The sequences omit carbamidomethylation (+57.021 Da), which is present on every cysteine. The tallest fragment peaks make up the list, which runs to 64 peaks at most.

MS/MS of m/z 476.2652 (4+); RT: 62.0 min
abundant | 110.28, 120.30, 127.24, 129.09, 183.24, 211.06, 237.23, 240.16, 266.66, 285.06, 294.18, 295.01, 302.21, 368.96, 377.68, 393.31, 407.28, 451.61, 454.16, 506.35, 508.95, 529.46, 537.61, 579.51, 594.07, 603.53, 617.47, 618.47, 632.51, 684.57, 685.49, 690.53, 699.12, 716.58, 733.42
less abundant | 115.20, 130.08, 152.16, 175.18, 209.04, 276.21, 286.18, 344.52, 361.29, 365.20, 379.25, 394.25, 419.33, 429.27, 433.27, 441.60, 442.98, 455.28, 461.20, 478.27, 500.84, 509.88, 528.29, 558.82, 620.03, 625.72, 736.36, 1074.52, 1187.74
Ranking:
1. IGVHVPLIGDFHYIGHK, probability 0.99
Theoretical neutral mass: 1901.0312 Da; Matched intensity: 28%; Cleavages seen: 8 of 16; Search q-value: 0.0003; Protein match: 4-hydroxy-3-methylbut-2-en-1-yl diphosphate synthase (flavodoxin) (ispG, A0A2N9AUL0); Protein positions: 109-125; Neutral mass: 1901.032 Da
Peak identities:
ion	m/z
immonium H	110.28
immonium F	120.30
b6++	302.21
b4+	407.28
y4+	454.16
b5+	506.35
y8++	508.95
y9++	537.61
y10++	594.07
b6+	603.53
y5+	617.47
y12++	699.12
b7+	716.58
y6-H2O+	736.36

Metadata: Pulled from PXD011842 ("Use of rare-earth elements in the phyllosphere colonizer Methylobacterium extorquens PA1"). Biological source: Methylorubrum extorquens PA1. Sample conditions: strain: PA1; material: bacterial cells. Digested with trypsin. Fragmentation: HCD; instrument: Orbitrap Fusion. Fragments were measured at unit resolution, so match them within 0.5 m/z.